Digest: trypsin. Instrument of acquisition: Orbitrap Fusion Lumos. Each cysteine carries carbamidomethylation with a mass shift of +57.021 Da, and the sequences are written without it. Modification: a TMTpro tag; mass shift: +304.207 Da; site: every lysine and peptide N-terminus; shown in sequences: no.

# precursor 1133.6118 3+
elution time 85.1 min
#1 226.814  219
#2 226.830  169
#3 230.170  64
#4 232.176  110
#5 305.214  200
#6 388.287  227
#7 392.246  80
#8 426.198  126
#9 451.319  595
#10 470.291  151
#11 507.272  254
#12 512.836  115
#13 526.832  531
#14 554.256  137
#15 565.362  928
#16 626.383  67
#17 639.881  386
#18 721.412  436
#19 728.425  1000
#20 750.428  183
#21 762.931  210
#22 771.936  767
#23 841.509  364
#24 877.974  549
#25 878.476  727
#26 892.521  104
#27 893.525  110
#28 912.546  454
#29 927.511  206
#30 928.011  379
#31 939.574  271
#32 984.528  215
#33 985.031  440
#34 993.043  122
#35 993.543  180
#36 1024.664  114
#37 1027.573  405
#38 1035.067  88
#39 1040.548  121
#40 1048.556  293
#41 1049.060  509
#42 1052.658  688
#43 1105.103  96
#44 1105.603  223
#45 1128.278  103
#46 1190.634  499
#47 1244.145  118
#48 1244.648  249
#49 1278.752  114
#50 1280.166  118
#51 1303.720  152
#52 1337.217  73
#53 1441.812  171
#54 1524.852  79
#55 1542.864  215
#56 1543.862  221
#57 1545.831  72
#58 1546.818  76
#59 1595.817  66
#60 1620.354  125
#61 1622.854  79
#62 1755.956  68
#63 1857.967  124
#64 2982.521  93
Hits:
1) SDKLPEYTPDVNQLYDALYNK | 99%
Mods: only the fixed ones
Elemental formula: C136[13C]21H243N29[15N]6O47
Error: -2.7 ppm
Matched intensity: 83%
Cleavages seen: 18 of 20
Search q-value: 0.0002
Observed mass: 3397.814 Da
Peak identities: 305.214 [tag ion]; 392.246 [b1]; 426.198 [int. PDVN]; 451.319 [y1]; 470.291 [b3 2+]; 507.272 [b2]; 526.832 [b4 2+]; 554.256 [int. PDVNQ]; 565.362 [y2]; 639.881 [b6 2+]; 721.412 [b7 2+]; 728.425 [y3]; 762.931 [b8-H2O 2+]; 771.936 [b8 2+]; 841.509 [y4]; 877.974 [b10 2+]; 878.476 [b10 2+ iso1]; 912.546 [y5]; 927.511 [b11 2+]; 928.011 [b11 2+ iso1]; 939.574 [b3]; 984.528 [b12 2+]; 985.031 [b12 2+ iso1]; 1024.664 [a4]; 1027.573 [y6]; 1048.556 [b13 2+]; 1049.060 [b13 2+ iso1]; 1052.658 [b4]; 1105.103 [b14 2+]; 1105.603 [b14 2+ iso1]; 1190.634 [y7]; 1244.145 [b16 2+]; 1244.648 [b16 2+ iso1]; 1278.752 [b6]; 1303.720 [y8]; 1441.812 [b7]; 1524.852 [b8-H2O]; 1542.864 [b8]; 1543.862 [b8 iso1]; 1545.831 [y10]